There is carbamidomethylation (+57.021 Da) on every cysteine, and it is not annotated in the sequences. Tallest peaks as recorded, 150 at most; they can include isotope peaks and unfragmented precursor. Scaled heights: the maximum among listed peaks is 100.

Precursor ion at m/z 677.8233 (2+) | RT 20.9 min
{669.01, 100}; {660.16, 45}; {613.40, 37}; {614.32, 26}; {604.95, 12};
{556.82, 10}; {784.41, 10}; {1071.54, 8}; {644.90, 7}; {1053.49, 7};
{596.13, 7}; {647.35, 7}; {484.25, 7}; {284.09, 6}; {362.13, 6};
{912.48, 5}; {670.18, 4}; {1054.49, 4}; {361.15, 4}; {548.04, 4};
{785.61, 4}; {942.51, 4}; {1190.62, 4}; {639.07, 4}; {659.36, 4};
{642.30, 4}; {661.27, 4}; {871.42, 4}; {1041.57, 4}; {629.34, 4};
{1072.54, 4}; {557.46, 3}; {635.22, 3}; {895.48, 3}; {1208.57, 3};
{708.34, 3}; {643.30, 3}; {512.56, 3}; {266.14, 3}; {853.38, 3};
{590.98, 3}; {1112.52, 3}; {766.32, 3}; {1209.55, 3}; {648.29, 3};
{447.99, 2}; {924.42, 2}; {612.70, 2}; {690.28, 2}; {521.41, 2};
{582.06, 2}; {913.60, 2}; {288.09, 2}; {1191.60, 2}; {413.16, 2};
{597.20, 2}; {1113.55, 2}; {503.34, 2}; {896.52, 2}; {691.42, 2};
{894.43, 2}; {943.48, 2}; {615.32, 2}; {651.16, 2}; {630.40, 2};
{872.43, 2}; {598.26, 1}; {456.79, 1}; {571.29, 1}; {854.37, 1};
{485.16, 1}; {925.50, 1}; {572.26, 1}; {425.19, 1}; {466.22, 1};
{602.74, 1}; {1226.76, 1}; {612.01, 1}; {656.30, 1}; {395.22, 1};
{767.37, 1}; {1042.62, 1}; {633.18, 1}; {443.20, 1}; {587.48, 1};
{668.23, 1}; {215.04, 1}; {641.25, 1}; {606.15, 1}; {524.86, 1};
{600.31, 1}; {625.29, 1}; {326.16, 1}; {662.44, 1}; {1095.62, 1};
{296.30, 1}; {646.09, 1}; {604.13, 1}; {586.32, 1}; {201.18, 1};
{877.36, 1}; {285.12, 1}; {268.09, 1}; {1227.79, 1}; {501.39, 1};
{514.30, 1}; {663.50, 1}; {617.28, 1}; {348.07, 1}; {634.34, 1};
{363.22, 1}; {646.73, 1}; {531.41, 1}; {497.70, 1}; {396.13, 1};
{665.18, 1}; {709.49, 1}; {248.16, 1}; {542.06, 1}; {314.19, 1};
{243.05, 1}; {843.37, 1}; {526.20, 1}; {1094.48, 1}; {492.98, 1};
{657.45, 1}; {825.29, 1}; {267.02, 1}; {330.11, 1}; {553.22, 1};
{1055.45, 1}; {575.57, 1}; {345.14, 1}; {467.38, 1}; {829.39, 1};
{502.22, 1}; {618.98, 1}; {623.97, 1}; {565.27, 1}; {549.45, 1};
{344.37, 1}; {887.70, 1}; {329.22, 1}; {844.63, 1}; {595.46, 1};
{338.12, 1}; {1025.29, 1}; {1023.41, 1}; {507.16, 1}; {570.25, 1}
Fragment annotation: 284.09 y2; 484.25 y4; 647.35 y5; 784.41 y6; 912.48 y7; 1041.57 y8; 521.41 y8^2; 1112.52 y9; 556.82 y9^2; 613.40 y10^2; 708.34 b6; 871.42 b7; 942.51 b8; 1071.54 b9; 266.14 y2-H2O; 629.34 y5-H2O; 766.32 y6-H2O; 895.48 y7-NH3; 690.28 b6-H2O; 853.38 b7-H2O; 924.42 b8-H2O; 1053.49 b9-H2O; 1190.62 b10-H2O; 669.01 precursor-H2O^2; 485.16 y4+i; 630.40 y5-H2O+i; 648.29 y5+i; 709.49 b6+i; 767.37 y6-H2O+i; 785.61 y6+i; 872.43 b7+i; 896.52 y7-NH3+i; 913.60 y7+i; 925.50 b8-H2O+i; 943.48 b8+i; 1042.62 y8+i; 1072.54 b9+i; 1113.55 y9+i; 1191.60 b10-H2O+i
Peptide candidates:
#1 ELAEQHYAEHK [secure]
PTMs: none
Precursor error: +0.5 ppm
Matched intensity: 52%
Bonds covered: 9 of 10
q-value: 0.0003
Source protein: Nucleoside diphosphate kinase (ndk, A0A7V9Z6Q1)
Protein's organism: Thermaerobacillus caldiproteolyticus

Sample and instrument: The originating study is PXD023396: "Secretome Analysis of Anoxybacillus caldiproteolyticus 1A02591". The sample originates from Thermaerobacillus caldiproteolyticus. The sample: strain: 1A02591; material: culture supernatant (secretome); medium: casein medium (0.3% casein, 0.2% yeast extract, artificial seawater, pH 7.5); time: 12 h growth at 55°C; extract: TCA/acetone precipitated proteins, trypsin digest; genome: JAEILW000000000. Proteolysis was carried out with trypsin. Which instrument and fragmentation? LTQ Orbitrap Elite and CID. Low-resolution MS/MS; allow 0.5 m/z on fragment masses.